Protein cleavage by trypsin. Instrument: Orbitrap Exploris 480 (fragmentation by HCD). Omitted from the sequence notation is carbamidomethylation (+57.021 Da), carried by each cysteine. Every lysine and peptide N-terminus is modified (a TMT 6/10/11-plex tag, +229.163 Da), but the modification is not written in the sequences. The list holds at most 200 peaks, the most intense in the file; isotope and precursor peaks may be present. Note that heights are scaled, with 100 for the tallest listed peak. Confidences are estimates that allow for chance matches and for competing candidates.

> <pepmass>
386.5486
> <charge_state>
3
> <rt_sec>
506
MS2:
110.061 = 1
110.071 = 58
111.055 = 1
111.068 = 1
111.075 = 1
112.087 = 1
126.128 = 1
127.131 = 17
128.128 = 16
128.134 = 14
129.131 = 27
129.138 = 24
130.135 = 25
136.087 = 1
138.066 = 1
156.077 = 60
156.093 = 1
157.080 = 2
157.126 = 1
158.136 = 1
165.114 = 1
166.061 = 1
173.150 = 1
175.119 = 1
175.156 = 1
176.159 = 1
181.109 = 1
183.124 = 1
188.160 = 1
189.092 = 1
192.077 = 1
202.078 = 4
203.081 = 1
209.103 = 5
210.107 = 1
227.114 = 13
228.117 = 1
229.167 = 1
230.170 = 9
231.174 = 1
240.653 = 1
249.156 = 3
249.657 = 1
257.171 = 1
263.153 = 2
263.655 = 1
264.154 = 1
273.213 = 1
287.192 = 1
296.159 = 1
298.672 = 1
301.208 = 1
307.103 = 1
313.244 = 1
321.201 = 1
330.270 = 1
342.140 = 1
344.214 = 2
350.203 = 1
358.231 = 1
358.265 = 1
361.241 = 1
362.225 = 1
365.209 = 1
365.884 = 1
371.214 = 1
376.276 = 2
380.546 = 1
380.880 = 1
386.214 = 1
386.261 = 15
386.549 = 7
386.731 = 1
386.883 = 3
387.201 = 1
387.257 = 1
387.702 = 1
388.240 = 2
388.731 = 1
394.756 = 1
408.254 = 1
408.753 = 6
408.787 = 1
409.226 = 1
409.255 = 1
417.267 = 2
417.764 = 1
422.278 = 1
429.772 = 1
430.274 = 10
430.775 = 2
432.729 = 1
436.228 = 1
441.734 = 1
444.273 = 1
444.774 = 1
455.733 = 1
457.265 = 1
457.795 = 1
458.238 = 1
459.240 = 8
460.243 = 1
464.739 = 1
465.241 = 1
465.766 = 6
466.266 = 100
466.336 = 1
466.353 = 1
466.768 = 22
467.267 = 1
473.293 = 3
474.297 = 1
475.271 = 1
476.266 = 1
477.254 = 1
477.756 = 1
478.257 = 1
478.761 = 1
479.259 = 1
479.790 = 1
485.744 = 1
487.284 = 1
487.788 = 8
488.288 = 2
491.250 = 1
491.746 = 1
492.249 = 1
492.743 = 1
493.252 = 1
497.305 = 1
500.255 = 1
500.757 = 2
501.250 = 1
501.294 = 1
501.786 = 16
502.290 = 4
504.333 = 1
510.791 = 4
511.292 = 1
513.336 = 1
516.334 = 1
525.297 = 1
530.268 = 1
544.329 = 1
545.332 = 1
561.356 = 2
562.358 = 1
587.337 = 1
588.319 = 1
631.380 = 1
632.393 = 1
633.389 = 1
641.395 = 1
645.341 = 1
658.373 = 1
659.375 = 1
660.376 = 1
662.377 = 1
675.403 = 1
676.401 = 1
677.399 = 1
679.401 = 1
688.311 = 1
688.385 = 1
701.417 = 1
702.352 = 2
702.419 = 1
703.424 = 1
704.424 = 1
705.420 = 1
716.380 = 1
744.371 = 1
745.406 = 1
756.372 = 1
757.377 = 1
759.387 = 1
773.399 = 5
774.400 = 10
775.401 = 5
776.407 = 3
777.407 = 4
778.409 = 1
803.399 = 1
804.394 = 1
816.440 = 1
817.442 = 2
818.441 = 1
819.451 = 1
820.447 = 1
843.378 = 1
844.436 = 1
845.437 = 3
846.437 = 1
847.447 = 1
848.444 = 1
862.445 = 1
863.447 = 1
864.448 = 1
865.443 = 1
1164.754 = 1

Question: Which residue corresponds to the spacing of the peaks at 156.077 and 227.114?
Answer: Peak-to-peak difference 71.037; matches alanine (A), residue mass 71.037.

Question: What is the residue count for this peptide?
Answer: The peptide has 7 residues.

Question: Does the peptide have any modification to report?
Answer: Negative.

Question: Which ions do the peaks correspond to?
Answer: 156.077 y1, 227.114 y2, 342.140 y3, 350.203 y4++, 436.228 y6++, 287.192 b1, 344.214 b2, 459.240 b3, 408.753 b4++, 466.266 b5++, 501.786 b6++, 138.066 y1-H2O, 209.103 y2-H2O, 457.265 b5-H2O++, 380.546 precursor-H2O+++, 386.549 precursor+++, 473.293 internal DK, 544.329 internal KDA, 588.319 internal DKD, 645.341 internal GDKD, 110.071 imm H, 230.170 cleaved tag, 126.128 reporter ion, 127.131 reporter ion, 128.128 reporter ion, 128.134 reporter ion, 129.131 reporter ion, 129.138 reporter ion, 130.135 reporter ion, 111.075 imm H isotope, 157.080 y1 isotope, 210.107 y2-H2O isotope, 228.117 y2 isotope, 231.174 cleaved tag isotope, 380.880 precursor-H2O+++ isotope, 386.883 precursor+++ isotope, 409.255 b4++ isotope, 460.243 b3 isotope, 466.768 b5++ isotope, 467.267 b5++ 2nd isotope, 474.297 internal DK isotope, 502.290 b6++ isotope, 545.332 internal KDA isotope

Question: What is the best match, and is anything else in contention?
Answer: GGDKDAH
Confidence: very high

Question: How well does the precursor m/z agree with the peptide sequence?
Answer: The theoretical value, m/z 386.5487, yields a relative error of -0.2 ppm.

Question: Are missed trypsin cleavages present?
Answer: 1 altogether: after K4.

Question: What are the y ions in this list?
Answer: y1, y2, y3, y4 and y6.

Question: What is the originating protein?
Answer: Uncharacterized protein (EU348_03075, A0A411DIV3, Chryseobacterium indologenes), residues 25 to 31 (not unique: other genes encoding it, 2).